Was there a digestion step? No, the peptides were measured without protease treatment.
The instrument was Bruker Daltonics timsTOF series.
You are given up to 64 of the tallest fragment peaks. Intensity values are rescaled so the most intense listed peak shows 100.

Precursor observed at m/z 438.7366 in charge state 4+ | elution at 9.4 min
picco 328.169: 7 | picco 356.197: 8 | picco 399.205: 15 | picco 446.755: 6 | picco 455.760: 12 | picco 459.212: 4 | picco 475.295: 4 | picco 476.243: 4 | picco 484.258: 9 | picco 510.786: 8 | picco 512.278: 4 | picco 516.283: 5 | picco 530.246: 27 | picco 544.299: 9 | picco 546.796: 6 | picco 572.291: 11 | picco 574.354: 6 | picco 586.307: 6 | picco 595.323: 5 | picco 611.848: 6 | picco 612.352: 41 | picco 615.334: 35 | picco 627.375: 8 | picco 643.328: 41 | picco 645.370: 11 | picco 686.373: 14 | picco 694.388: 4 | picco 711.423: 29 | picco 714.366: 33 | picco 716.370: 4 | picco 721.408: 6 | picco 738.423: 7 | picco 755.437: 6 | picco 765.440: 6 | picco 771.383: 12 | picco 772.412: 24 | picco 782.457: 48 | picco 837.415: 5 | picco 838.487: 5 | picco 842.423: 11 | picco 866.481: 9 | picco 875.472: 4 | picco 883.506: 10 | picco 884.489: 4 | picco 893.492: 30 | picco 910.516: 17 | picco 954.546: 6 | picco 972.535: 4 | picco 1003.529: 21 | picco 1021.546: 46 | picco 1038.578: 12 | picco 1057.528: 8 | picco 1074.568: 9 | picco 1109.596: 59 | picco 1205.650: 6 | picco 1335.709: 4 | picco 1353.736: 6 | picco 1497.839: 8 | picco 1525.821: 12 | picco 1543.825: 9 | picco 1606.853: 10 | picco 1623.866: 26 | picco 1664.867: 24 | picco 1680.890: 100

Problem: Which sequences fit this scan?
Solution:
- AGNRMLAQQAVKRTAH (almost certain)

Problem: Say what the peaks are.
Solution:
m/z 328.169: GNR internal
m/z 399.205: b4+
m/z 446.755: y8-H2O++
m/z 455.760: y8++
m/z 459.212: GNRM internal
m/z 484.258: y4+
m/z 510.786: y9-H2O++
m/z 530.246: b5+
m/z 546.796: y10-NH3++
m/z 595.323: y5-NH3+
m/z 611.848: y11++
m/z 612.352: y5+
m/z 615.334: a6+
m/z 643.328: b6+
m/z 686.373: a7+
m/z 694.388: y6-NH3+
m/z 711.423: y6+
m/z 714.366: b7+
m/z 765.440: y7-NH3+
m/z 782.457: y7+
m/z 842.423: b8+
m/z 893.492: y8-NH3+
m/z 910.516: y8+
m/z 1021.546: y9-NH3+
m/z 1038.578: y9+
m/z 1109.596: y10+
m/z 1205.650: y11-NH3+
m/z 1335.709: y12-H2O+
m/z 1353.736: y12+
m/z 1497.839: a14+
m/z 1525.821: b14+
m/z 1606.853: y14-NH3+
m/z 1623.866: y14+
m/z 1680.890: y15+

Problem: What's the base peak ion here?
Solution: m/z 1680.890 is labelled y15+, which refers to the last 15 residues (GNRMLAQQAVKRTAH), charge 1+.